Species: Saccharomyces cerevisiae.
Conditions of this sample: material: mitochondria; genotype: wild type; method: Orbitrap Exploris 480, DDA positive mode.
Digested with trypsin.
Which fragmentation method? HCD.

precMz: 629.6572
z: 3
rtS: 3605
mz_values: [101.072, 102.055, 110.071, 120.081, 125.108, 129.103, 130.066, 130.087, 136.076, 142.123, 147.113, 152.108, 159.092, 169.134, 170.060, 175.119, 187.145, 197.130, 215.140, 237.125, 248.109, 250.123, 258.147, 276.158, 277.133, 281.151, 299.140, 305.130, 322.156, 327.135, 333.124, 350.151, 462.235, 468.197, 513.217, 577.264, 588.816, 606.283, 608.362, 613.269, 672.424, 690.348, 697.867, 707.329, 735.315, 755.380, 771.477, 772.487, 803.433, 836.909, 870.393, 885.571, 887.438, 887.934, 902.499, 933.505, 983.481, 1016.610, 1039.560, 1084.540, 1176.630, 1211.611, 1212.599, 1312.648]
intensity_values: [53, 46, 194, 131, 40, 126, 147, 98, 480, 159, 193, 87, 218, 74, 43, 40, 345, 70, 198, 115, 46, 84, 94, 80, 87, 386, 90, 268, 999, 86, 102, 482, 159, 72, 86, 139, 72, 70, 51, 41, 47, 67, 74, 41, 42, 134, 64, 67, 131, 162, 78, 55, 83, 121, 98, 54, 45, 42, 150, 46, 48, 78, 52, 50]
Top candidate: LTYDFAHHVLIDWEK, probability 99%
Molecular formula: C90H127N21O24
Monoisotopic mass: 1885.9363 Da
Mass error: +7.1 ppm
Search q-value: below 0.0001
Species: Saccharomyces cerevisiae
Order taken from the database: F5-A6
Peaks accounted for: 136.076 is immonium Y, 187.145 is a2, 159.092 is immonium W, 215.140 is b2, 110.071 is immonium H, 147.113 is y1, 836.909 is y13++, 462.235 is y3, 1039.560 is y8, 577.264 is y4, 755.380 is y12++, 803.433 is y6, 120.081 is immonium F, 129.103 is y1-H2O, 887.934 is y14++ iso1, 902.499 is y7, 130.087 is y1-NH3, 258.147 is y2-H2O, 887.438 is y14++, 276.158 is y2, 697.867 is y11++, 588.816 is y9++, 197.130 is b2-H2O, 690.348 is y5, 1176.630 is y9, 102.055 is immonium E